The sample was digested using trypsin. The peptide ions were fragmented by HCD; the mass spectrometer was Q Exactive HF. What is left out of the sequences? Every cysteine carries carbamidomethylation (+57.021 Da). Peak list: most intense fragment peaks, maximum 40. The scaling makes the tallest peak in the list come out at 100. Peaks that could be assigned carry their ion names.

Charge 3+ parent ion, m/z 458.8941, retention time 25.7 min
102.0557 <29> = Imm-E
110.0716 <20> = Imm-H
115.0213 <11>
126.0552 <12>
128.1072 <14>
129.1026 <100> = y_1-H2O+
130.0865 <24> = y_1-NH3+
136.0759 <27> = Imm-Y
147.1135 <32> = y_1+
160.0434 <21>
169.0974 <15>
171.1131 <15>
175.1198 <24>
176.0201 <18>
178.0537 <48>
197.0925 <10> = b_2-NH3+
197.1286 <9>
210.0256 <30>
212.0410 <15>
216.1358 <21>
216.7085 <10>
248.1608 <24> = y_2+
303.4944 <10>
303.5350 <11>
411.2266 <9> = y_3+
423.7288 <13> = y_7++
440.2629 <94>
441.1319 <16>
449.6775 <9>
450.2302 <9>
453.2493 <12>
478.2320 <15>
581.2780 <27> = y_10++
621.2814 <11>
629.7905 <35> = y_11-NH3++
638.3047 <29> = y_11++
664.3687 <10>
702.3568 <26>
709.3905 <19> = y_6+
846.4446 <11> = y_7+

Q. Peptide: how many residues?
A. Number of residues: 12.

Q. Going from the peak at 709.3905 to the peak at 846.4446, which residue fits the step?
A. The step is 137.0541; histidine (H) has residue mass 137.0589 and matches it.

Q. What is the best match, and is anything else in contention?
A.
  VNGEEHGQLYTK	firm

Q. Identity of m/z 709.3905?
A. Identity of m/z 709.3905: y_6+ - the last 6 residues (GQLYTK), charge 1+.

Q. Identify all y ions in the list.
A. y1, y2, y3, y6, y7, y10 and y11.

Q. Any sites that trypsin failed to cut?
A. No missed cleavages.